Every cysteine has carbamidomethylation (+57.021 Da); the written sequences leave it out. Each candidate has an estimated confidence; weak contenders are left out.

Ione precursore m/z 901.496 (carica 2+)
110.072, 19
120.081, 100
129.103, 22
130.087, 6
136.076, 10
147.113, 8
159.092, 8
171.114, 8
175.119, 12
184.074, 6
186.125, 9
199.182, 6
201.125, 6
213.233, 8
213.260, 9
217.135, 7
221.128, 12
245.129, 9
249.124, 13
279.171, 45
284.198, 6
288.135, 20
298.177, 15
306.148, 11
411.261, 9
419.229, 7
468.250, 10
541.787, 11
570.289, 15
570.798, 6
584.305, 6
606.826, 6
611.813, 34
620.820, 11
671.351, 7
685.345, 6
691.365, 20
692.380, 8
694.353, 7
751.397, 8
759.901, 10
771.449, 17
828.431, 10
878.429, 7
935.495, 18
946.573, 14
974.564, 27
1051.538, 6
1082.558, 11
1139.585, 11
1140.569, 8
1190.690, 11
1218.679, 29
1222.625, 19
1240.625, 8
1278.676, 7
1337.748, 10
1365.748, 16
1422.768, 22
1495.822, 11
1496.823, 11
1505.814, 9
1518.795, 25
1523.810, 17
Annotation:
ion	m/z
immonium F	120.081
immonium W	159.092
b2	171.114
internal-PF-28	217.135
internal-TF-28	221.128
internal-PF	245.129
internal-TF	249.124
y2	279.171
b3	284.198
internal-FGT-18	288.135
internal-FGT	306.148
y4-18	419.229
y5	584.305
internal-PGPRPW	691.365
y13(2+)	759.901
b8-17	771.449
y7	828.431
b9	974.564
a11	1190.690
b11	1218.679
a12	1337.748
b12	1365.748
b13	1422.768
a14	1495.822
a14+i	1496.823
b14-18	1505.814
y13	1518.795
b14	1523.810
Potential peptides: {"LGIPGPRPWPFFGTFL": "likely"}

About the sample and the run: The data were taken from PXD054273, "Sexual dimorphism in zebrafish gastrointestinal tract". In terms of species, the sample is from Danio rerio. Sample conditions: material: gastrointestinal tract. For digestion, trypsin was used. Measured on Q Exactive HF (HCD).